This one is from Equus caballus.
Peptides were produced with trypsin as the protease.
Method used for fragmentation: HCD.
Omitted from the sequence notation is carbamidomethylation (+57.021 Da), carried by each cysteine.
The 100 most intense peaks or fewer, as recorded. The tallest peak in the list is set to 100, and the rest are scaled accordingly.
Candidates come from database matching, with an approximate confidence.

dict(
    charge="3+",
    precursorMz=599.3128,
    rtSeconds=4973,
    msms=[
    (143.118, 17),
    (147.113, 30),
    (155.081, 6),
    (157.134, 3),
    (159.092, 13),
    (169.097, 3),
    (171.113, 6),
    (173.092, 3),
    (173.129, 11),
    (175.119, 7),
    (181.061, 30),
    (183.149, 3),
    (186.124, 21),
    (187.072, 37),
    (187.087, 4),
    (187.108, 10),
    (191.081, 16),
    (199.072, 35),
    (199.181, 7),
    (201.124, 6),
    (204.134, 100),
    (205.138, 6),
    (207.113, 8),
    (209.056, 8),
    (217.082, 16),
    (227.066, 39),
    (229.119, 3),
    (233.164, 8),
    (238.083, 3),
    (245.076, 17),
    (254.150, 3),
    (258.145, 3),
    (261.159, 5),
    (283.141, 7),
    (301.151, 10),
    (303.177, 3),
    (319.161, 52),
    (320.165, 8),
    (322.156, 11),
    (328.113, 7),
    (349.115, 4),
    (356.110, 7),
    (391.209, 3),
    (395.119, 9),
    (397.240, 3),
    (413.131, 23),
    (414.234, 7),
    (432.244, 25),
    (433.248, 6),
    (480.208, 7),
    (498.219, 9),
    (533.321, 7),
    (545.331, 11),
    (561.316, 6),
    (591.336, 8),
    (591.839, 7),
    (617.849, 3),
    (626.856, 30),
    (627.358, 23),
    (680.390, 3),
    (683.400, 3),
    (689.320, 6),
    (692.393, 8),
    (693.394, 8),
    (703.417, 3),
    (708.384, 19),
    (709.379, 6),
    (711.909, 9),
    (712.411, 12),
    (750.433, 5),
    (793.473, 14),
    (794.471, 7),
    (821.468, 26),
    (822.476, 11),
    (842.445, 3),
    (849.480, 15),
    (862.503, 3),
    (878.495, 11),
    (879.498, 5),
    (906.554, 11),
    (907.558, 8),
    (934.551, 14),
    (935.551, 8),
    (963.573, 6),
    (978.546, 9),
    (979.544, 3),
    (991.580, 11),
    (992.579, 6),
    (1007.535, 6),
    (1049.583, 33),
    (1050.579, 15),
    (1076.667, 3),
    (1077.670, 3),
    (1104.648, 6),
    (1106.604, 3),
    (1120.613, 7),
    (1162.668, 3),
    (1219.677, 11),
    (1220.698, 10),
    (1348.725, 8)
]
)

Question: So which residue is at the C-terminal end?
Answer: Lysine, K.

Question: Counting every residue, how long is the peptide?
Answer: A total of 16 residues.

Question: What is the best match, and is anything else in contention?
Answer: EDEGIAYRGLFIIDGK
P(correct): 99%

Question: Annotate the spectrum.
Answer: y2 (204.134), y3 (319.161), b2-H2O (227.066), y1 (147.113), y11++ (626.856), y4 (432.244), y11++ iso1 (627.358), b4-H2O (413.131), y2-H2O (186.124), b2 (245.076), a2 (217.082), y13++ iso1 (712.411), y5 (545.331), y2-NH3 (187.108), y3-H2O (301.151), y13++ (711.909), y6 (692.393), y10++ (591.336), y3 iso1 (320.165), b3-H2O (356.110), y4-H2O (414.234), y10++ iso1 (591.839), y4 iso1 (433.248), y2 iso1 (205.138), internal AYR (391.209), y11-H2O++ (617.849), y8 (862.503), y12++ (683.400)